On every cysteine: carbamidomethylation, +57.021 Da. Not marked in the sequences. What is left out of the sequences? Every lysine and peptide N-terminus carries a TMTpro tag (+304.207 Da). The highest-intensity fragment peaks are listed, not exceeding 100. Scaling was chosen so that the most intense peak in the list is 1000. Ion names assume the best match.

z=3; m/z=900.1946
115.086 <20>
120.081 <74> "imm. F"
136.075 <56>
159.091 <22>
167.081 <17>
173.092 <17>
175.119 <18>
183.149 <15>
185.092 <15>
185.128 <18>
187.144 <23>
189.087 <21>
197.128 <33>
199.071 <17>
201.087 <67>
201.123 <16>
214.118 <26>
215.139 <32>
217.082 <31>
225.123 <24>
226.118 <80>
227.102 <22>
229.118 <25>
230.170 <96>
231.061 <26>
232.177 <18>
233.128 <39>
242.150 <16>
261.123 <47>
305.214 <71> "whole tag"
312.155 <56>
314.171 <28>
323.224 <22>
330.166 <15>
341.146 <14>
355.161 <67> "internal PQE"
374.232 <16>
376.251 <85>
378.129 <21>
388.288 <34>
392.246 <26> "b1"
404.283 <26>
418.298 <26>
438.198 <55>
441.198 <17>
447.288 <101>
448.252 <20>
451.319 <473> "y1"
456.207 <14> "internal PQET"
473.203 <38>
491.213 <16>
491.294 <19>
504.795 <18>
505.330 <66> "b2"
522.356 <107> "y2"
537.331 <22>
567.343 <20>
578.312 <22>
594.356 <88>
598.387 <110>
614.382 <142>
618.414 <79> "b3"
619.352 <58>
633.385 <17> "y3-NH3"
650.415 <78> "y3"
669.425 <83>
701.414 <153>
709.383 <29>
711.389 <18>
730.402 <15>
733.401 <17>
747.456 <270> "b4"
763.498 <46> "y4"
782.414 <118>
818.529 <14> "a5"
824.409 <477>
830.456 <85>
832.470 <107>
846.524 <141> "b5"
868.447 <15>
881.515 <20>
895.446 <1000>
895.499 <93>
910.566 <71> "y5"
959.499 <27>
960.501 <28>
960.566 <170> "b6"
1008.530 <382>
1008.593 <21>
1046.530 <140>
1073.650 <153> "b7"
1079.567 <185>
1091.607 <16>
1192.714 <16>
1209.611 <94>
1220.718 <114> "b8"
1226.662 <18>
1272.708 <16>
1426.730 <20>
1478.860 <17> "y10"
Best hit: SLLEVNLFPQETLFLQAK
Match confidence: 0.99
PTMs: only the fixed ones | Formula: C114[13C]14H206N24[15N]4O34 | Theoretical neutral mass: 2697.5602 Da | Error: +0.6 ppm | Bonds covered: 13 of 17 | Organism: Mus musculus | Measured neutral mass: 2697.562 Da | Order taken from the database: P9-L13
Further peaks fit a co-eluting peptide: AAFDDAIAELDTLSEESYK [z=3] - b2 447.288, b3 594.356, y2 614.382, y3 701.414, b4 709.383, b5 824.409, y4 830.456, b6 895.446, y5 959.499, b7 1008.530, y6 1046.530, b8 1079.567

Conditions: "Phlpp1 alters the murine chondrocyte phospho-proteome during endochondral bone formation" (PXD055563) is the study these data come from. Organism: Mus musculus. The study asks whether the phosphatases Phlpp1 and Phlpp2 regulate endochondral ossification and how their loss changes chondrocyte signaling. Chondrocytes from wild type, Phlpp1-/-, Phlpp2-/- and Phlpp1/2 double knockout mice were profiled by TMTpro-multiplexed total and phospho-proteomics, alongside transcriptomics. Cleavage enzyme: trypsin. MS instrument: Orbitrap Fusion Lumos.